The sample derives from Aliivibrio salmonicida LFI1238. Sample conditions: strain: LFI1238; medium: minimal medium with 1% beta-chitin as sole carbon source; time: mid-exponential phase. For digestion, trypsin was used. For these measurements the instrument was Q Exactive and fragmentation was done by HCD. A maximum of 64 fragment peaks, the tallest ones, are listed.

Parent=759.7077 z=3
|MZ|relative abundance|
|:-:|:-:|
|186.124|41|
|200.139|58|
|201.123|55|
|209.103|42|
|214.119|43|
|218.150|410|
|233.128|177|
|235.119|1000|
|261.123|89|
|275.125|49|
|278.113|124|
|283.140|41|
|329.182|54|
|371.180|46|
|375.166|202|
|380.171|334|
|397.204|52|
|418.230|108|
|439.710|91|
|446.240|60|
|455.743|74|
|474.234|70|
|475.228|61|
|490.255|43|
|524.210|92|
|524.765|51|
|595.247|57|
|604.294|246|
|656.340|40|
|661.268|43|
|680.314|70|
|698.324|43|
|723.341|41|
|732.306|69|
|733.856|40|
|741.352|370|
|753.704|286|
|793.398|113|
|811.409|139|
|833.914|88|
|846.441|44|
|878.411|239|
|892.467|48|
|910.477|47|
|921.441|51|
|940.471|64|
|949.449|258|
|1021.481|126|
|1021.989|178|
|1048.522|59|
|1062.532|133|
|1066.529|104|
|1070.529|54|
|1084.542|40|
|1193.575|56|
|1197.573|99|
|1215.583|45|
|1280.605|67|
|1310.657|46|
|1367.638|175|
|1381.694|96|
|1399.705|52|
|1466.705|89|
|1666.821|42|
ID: HPYNVSLVSSMIAHHGEAEAK
Certainty: 0.99
Modified residues: none
Chemical formula: C99H153N29O31S
Monoisotopic mass: 2276.1008 Da
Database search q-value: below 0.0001
Residues whose order the peaks leave open: N4-V5, G16-E17, A18-E19, A20-K21
Identified fragments:
- y(2), 218.150
- y(4), 418.230
- y(6), 604.294
- y(7), 741.352
- y(7)^2, 371.180
- y(8), 878.411
- y(8)^2, 439.710
- y(9), 949.449
- y(9)^2, 475.228
- y(10), 1062.532
- y(11), 1193.575
- y(12), 1280.605
- y(13), 1367.638
- y(14), 1466.705
- y(14)^2, 733.856
- y(16), 1666.821
- y(16)^2, 833.914
- y(18)^2, 940.471
- y(20)^2, 1070.529
- b(2), 235.119
- b(6), 698.324
- b(7), 811.409
- b(8), 910.477
- b(8)^2, 455.743
- b(10), 1084.542
- b(11), 1215.583
- b(13), 1399.705
- y(2)-H2O, 200.139
- y(2)-NH3, 201.123
- y(3)-H2O, 329.182
- y(7)-H2O, 723.341
- b(3)-H2O, 380.171
- b(6)-H2O, 680.314
- b(7)-H2O, 793.398
- b(7)-H2O^2, 397.204
- b(8)-H2O, 892.467
- b(9)-H2O^2, 490.255
- b(10)-H2O, 1066.529
- b(11)-H2O, 1197.573
- b(12)-H2O, 1310.657
- b(13)-H2O, 1381.694
- b(17)-H2O^2, 921.441
- b(19)-H2O^2, 1021.481
- parent-H2O^3, 753.704
- internal NV-CO, 186.124
- internal AH, 209.103
- internal NV, 214.119
- internal PY-CO, 233.128
- internal PY, 261.123
- internal HH, 275.125
- internal YN, 278.113
- internal PYN, 375.166
- internal PYNV, 474.234
- b(19)-H2O^2 isotope, 1021.989